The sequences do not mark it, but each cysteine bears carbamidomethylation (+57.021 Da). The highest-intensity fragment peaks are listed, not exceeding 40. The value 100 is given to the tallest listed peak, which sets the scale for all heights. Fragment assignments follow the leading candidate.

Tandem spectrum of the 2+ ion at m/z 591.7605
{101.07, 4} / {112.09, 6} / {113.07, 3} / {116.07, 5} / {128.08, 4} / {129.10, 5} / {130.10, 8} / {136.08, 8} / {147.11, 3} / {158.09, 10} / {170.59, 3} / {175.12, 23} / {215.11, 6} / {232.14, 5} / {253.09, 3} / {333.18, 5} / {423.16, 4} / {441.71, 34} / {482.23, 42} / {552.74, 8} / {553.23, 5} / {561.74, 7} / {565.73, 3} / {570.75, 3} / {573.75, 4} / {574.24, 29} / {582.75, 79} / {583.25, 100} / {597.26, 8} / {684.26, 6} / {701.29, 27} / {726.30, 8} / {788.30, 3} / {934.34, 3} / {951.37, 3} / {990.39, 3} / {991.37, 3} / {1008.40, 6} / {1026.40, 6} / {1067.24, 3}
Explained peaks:
175.12  y1 +R
232.14  y2 +G
482.23  y4 +SY
597.26  y5 +D
726.30  y6 +E
441.71  y7^2 +R
701.29  b6
951.37  b8 +SY
1008.40  b9 +G
215.11  y2-NH3
684.26  b6-NH3
934.34  b8-NH3
990.39  b9-H2O
991.37  b9-NH3
101.07  a1
158.09  a2
582.75  precursor-H2O^2
583.25  precursor-NH3^2
112.09  imm. R-NH3
136.08  imm. Y
Sequence: QGDREDSYGR, near certain
Modifications: none | Elemental formula: C46H71N17O20 | Precursor error: +0.3 ppm | Bond coverage: 6 of 9 | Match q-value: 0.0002 | Neutral mass: 1181.506 Da | Residues the ladder does not order: Q1-D3, S7-Y8

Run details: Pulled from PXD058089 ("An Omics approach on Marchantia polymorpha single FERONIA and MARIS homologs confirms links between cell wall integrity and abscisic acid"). The sample was prepared from Marchantia polymorpha. Experimental condition: run type: fraction series; material: thallus with rhizoids; pooled conditions: Tak-1, Tak-2, Mpfer-1, Mpmri-1; extract: strong cation exchange fractionation; fraction: SCX fraction 7. Peptides were produced with trypsin as the protease. The instrument was Q Exactive Plus, and the fragmentation method was HCD.